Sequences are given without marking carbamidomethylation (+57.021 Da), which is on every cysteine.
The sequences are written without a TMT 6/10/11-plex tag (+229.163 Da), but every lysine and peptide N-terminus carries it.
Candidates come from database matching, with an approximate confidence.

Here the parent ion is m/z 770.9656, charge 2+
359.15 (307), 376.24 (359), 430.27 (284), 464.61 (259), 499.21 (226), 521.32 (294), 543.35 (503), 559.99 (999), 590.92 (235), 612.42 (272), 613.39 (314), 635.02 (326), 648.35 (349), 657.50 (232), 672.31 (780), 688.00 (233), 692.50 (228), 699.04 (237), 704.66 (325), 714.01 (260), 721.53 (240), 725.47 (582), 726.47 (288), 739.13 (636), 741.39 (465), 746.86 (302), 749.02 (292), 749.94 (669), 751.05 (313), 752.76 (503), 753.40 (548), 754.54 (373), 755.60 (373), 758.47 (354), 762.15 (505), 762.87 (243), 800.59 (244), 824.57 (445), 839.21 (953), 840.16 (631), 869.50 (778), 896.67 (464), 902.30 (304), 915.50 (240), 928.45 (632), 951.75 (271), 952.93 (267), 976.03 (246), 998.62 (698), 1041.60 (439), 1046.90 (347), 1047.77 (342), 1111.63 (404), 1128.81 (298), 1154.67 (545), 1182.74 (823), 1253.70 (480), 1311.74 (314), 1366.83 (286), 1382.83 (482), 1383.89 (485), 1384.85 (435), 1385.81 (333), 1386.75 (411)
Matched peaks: 613.39 -> y5; 741.39 -> y6 +Q; 869.50 -> y7 +Q; 998.62 -> y8 +E; 1111.63 -> y9 +L; 1182.74 -> y10 +A; 359.15 -> b1 +E; 430.27 -> b2 +A; 543.35 -> b3 +L; 672.31 -> b4 +E; 928.45 -> b6 +QQ; 1041.60 -> b7 +I; 1154.67 -> b8 +L; 1253.70 -> b9 +V; 1366.83 -> b10 +L; 762.15 -> precursor-18(2+)
Peptide call: EALEQQILVLR
Reliability: 99%
Modified residues: only the fixed ones | Molecular formula: C66[13C]4H122N17[15N]O20 | Monoisotopic mass: 1539.9187 Da | Intensity explained: 31% | Cleavages seen: 10 of 10 | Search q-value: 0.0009 | Protein: Rootletin (Crocc, Q8CJ40) | Taxon: Mus musculus | Precursor neutral mass: 1539.917 Da | Order not shown by the fragments: none

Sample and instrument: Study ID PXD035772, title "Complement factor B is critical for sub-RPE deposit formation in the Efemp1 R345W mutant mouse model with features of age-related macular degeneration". organism=Mus musculus. For digestion, trypsin was used. Instrument: Orbitrap Fusion Lumos, CID. The fragment scans are low resolution (about ±0.5 m/z).